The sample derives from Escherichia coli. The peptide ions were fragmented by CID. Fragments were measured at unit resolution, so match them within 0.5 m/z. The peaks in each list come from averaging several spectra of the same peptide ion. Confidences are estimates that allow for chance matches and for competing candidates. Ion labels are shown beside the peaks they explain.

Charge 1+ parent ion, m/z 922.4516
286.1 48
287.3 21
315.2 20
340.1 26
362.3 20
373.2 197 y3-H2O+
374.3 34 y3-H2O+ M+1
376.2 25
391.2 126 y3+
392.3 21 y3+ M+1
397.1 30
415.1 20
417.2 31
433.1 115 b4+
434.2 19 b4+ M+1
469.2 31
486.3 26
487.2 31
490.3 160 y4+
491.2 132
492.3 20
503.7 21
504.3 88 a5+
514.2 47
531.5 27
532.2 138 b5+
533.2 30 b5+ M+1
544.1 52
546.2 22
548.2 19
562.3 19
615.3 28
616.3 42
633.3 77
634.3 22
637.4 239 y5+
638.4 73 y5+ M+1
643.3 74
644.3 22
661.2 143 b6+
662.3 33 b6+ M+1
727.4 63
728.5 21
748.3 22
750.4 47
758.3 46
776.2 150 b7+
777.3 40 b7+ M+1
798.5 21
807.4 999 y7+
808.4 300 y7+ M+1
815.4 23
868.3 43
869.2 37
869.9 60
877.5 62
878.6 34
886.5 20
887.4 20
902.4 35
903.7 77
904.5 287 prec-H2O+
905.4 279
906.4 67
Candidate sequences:
- DGIFVEDK (0.99)
Elemental formula: C41H63N9O15
Calculated monoisotopic mass: 921.4444 Da
Intensity explained: 62%
Cleavages seen: 6 of 7
Order not fixed by the main ion series: G2-I3